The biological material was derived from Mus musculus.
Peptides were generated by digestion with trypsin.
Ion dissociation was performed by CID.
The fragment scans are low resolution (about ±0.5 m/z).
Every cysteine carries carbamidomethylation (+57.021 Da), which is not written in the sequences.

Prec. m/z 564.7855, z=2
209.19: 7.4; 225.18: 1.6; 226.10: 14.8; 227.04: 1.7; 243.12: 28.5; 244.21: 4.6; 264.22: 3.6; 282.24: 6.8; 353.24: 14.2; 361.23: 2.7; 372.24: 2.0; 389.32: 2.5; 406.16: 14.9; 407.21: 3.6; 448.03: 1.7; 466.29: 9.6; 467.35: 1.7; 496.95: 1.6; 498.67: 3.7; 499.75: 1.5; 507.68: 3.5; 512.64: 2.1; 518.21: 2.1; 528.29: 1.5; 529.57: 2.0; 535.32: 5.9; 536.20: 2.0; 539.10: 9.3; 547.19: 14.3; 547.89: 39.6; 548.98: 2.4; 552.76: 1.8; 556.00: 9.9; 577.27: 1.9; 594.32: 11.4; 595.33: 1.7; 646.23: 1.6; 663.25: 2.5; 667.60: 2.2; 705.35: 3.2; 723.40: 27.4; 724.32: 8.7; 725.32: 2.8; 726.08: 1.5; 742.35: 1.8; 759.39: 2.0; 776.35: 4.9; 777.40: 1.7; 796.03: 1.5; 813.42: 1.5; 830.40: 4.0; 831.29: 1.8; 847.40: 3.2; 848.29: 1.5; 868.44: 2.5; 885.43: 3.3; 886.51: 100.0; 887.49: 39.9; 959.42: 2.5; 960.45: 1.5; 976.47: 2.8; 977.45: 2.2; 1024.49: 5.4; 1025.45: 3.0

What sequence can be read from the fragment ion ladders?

Converting the precursor at m/z 564.7855 (2+) to neutral mass gives 1127.556 Da.

We read the y series from the C-terminus, starting from water plus a proton (19.018):
y ion 282.24: +263.22 = a gap (residues unknown)
y ion 353.24: +71.00 = A
y ion 466.29: +113.05 = L/I
y ion 594.32: +128.03 = K/Q
y ion 723.40: +129.08 = E
y ion 886.51: +163.11 = Y
Remainder from the last y ion to MH+: 242.05 = a gap consistent with E + L/I, or K/Q + N

b ladder from the N-terminus, baseline proton = 1.007:
b2 243.12: +242.11 = a gap consistent with E + L/I, or K/Q + N
b3 406.16: +163.04 = Y
b4 535.32: +129.16 = E
b5 663.25: +127.93 = K/Q
b6 776.35: +113.10 = L/I
b7 847.40: +71.05 = A
b8 976.47: +129.07 = E
Going from the last b ion to the whole peptide (MH+ minus water): 134.08 = a gap (residues unknown)

Combined: <gap 242.11>YE(K/Q)LAE<gap 134.08>. These steps give only the mass of each gap. Mass does not tell L from I, so L stands for either.

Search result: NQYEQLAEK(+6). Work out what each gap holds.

242.11 = NQ (calculated 242.102)
134.08 = K(+6) (calculated 134.115)
The whole peptide comes to 1127.555 Da, against 1127.556 measured.

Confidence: confident, 99%
Assigned peaks: {"226.10": "b2-17", "243.12": "b2", "264.22": "y2-18", "282.24": "y2", "353.24": "y3", "406.16": "b3", "407.21": "b3+i", "466.29": "y4", "467.35": "y4+i", "518.21": "b4-17", "535.32": "b4", "536.20": "b4+i", "556.00": "parent-18^2", "594.32": "y5", "595.33": "y5+i", "663.25": "b5", "705.35": "y6-18", "723.40": "y6", "724.32": "y6+i", "776.35": "b6", "777.40": "b6+i", "830.40": "b7-17", "831.29": "b7-17+i", "847.40": "b7", "848.29": "b7+i", "868.44": "y7-18", "886.51": "y7", "887.49": "y7+i", "959.42": "b8-17", "960.45": "b8-17+i", "976.47": "b8", "977.45": "b8+i"}